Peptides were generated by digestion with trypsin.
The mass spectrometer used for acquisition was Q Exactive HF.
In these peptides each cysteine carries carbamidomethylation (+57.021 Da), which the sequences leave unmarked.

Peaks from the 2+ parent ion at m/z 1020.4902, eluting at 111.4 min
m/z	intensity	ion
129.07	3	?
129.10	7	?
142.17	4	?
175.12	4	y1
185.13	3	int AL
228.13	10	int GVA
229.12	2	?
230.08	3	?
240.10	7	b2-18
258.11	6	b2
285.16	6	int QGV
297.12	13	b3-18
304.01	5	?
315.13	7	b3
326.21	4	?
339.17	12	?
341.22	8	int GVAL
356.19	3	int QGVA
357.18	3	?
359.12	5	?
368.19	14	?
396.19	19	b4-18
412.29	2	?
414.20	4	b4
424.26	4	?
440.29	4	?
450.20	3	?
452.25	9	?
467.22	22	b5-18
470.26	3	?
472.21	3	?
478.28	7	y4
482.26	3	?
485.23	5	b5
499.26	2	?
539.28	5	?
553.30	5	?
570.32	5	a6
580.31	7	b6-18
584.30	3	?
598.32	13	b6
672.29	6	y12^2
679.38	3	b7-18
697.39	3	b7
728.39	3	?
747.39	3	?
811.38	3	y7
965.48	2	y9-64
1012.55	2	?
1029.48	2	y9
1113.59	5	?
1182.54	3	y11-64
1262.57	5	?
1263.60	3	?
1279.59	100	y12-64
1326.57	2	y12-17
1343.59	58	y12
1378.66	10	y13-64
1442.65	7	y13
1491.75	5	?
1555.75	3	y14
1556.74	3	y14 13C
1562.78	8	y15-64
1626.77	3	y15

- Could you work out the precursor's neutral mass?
  In daltons, 2038.966, from (m/z − 1.00728) × 2.

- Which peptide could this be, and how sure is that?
    EQGVALVPGCAFGM[Oxidation]EGFVR (99%)

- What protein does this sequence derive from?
  Aminotransferase (aspC, A0AAI8QGV5), residues 352 to 370.

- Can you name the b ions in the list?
  b2, b3, b4, b5, b6 and b7.

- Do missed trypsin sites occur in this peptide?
  No site was missed.

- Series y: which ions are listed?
  y1, y4, y7, y9, y12, y13, y14 and y15.